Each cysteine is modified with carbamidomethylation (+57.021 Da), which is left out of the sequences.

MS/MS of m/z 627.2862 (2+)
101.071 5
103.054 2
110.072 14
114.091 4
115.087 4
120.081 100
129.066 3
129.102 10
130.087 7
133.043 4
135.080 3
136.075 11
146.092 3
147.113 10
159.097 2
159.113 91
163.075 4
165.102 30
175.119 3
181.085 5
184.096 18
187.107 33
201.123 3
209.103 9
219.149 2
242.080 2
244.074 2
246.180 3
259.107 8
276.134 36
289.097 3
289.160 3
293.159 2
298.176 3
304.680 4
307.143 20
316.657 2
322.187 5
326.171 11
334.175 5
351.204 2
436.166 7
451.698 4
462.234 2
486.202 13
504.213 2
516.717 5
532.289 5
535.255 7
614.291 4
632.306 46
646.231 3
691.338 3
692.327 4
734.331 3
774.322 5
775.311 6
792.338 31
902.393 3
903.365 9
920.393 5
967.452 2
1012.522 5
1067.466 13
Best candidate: SVFQCPK[+100.0160]CK
Confidence in the match: 90%
Could also be: none
Theoretical neutral mass: 1252.5580 Da
Intensity explained: 71%
Backbone bonds with an ion: 7 of 8
Protein: Iron-sulfur cluster transfer protein NUBPL (Nubpl, Q9CWD8)
Position in protein: 240-248
Species: Mus musculus
Neutral mass: 1252.558 Da
Termini: one end was not made by the enzyme
Assigned peaks:
147.113 → y1
307.143 → y2
535.255 → y3
632.306 → y4
316.657 → y4²⁺
792.338 → y5
920.393 → y6
1067.466 → y7
187.107 → b2
334.175 → b3
462.234 → b4
129.102 → y1-H2O
130.087 → y1-NH3
775.311 → y5-NH3
903.365 → y6-NH3
159.113 → a2
276.134 → internal FQ
289.097 → internal QC
298.176 → internal PK[+100.0160]-CO
326.171 → internal PK[+100.0160]
436.166 → internal FQC
486.202 → internal CPK[+100.0160]
646.231 → internal CPK[+100.0160]C
101.071 → imm Q
120.081 → imm F
133.043 → imm C(cam)

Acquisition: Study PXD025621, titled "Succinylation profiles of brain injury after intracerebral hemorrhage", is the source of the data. Species sampled: Mus musculus. Conditions of this sample: strain: C57BL/6; material: brain tissue; treatment: sham (saline injection); time: 3 days after surgery; extract: succinyllysine-enriched peptides. Peptides were produced with trypsin as the protease. Fragmentation by HCD; spectra measured on Q Exactive HF.